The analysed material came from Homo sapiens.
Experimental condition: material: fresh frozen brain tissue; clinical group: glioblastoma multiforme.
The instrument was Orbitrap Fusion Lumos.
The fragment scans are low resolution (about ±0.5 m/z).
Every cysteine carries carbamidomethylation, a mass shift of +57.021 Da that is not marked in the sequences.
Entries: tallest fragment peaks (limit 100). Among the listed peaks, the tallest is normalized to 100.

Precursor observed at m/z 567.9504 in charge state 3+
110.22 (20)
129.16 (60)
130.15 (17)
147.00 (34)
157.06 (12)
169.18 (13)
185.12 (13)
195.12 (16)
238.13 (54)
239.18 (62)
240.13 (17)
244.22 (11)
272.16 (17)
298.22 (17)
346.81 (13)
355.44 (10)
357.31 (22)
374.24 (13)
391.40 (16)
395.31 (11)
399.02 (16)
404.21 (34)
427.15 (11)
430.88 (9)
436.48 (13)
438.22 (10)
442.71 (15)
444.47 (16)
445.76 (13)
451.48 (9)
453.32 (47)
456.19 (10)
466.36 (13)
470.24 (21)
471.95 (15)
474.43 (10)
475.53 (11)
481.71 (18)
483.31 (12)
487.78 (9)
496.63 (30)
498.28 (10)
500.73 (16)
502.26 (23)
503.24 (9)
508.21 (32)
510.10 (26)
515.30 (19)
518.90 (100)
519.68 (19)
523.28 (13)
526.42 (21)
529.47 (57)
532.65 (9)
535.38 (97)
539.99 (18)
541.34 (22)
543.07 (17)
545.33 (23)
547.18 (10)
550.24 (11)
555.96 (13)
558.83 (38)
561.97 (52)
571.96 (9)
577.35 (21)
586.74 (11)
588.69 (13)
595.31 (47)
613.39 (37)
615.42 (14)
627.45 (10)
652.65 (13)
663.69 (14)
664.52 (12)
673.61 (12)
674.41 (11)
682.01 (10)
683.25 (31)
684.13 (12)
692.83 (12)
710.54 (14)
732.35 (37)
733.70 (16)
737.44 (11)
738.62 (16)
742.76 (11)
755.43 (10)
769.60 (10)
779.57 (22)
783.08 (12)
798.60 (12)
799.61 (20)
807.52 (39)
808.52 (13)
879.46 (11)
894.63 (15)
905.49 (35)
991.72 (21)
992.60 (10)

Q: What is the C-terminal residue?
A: K, lysine.

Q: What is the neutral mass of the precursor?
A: 1700.829 Da, where the mass equals 3 times (m/z − 1.00728).

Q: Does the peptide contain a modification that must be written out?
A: Yes. To be listed: phosphorylation on S13.

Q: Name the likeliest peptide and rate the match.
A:
* HTTSVSPSPAGRS(ph)PLK, 0.99

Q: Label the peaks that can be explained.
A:
y1-H2O 129.16
y1 147.00
b2 239.18
y3 357.31
b4 427.15
y8++ 453.32
b10++ 483.31
prec-H3PO4+++ 535.38
y10++ 545.33
prec-H2O+++ 561.97
b6-H2O 595.31
b6 613.39
y13++ 682.01
y7-H3PO4 or b7 710.54
y14++ 732.35
y6 737.44
y15++ 783.08
y8 905.49

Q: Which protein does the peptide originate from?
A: Dedicator of cytokinesis protein 4 (DOCK4, Q8N1I0), residues 1803 to 1818.

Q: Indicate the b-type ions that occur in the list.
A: b2, b4, b6 and b10.